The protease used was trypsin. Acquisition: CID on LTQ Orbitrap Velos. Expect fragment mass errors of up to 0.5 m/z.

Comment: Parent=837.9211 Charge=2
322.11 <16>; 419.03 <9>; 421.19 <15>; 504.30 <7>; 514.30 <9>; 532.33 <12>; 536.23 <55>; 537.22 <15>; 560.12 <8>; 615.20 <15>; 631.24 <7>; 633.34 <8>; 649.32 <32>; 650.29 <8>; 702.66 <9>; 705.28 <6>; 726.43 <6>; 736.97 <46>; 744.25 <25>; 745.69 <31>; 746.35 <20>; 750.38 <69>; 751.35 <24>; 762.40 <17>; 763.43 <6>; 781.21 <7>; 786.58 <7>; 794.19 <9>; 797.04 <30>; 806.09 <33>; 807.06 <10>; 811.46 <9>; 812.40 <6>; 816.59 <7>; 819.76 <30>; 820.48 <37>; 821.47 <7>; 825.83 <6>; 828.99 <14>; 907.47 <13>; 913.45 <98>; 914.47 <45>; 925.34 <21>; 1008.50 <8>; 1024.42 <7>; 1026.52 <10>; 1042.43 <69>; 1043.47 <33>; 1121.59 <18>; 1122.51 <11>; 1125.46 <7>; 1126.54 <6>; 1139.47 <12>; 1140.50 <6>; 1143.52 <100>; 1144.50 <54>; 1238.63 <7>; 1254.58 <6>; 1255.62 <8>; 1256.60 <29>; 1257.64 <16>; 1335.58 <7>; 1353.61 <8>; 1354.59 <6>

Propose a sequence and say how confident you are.
LASM[+15.9949]LTEYTIDVFR
Chance of being right: 99%

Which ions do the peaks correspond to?
322.11 y2, 419.03 b4, 421.19 y3, 504.30 a5, 514.30 b5-H2O, 532.33 b5, 536.23 y4, 537.22 y4 iso1, 615.20 b6-H2O, 631.24 y5-H2O, 633.34 b6, 649.32 y5, 650.29 y5 iso1, 736.97 y12-H2O(2+), 744.25 b7-H2O, 745.69 y12(2+), 750.38 y6, 751.35 y6 iso1, 762.40 b7, 763.43 b7 iso1, 828.99 prec-H2O(2+), 907.47 b8-H2O, 913.45 y7, 914.47 y7 iso1, 925.34 b8, 1008.50 b9-H2O, 1024.42 y8-H2O, 1026.52 b9, 1042.43 y8, 1043.47 y8 iso1, 1121.59 b10-H2O, 1122.51 b10-H2O iso1, 1125.46 y9-H2O, 1139.47 b10, 1140.50 b10 iso1, 1143.52 y9, 1144.50 y9 iso1, 1238.63 y10-H2O, 1254.58 b11, 1256.60 y10, 1257.64 y10 iso1, 1335.58 b12-H2O, 1353.61 b12, 1354.59 b12 iso1

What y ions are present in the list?
y2, y3, y4, y5, y6, y7, y8, y9, y10 and y12.

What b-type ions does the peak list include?
b4, b5, b6, b7, b8, b9, b10, b11 and b12.